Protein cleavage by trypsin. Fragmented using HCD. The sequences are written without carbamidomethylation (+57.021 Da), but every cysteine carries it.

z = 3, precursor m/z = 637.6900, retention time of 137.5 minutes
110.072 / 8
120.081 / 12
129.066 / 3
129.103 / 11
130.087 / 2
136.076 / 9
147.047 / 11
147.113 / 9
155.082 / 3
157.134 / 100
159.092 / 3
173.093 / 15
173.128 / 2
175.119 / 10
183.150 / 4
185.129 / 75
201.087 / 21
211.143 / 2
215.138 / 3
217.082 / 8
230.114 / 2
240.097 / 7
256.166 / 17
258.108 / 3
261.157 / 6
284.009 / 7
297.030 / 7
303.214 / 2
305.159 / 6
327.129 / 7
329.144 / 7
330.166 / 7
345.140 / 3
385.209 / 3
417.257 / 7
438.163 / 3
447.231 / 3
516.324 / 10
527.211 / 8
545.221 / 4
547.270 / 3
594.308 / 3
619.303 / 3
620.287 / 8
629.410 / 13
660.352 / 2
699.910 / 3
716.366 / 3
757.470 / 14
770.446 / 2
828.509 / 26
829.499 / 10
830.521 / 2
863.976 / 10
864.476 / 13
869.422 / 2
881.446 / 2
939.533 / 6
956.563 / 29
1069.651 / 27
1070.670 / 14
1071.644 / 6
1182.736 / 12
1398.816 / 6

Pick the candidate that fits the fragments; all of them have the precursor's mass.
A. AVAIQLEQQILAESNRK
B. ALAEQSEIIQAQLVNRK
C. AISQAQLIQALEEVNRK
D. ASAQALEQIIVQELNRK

B fits best. Ion matches (b and y): 3 for A, 16 for B, 6 for C and 4 for D.

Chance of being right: 0.90
Matched peaks:
129.103	y_1-H2O
130.087	y_1-NH3
147.113	y_1
157.134	a_2
173.093	AE-CO internal
185.129	b_2
201.087	AE internal
217.082	SE internal
230.114	EQ-CO internal
240.097	EQ-H2O internal
256.166	b_3
258.108	EQ internal
303.214	y_2
327.129	EQS-H2O internal
329.144	AEQ internal
330.166	SEI internal
345.140	EQS internal
385.209	b_4
417.257	y_3
516.324	y_4
629.410	y_5
699.910	y_12 2+
757.470	y_6
828.509	y_7
863.976	y_15 2+
864.476	y_15 2+ M+1
939.533	y_8-NH3
956.563	y_8
1069.651	y_9
1182.736	y_10
1398.816	y_12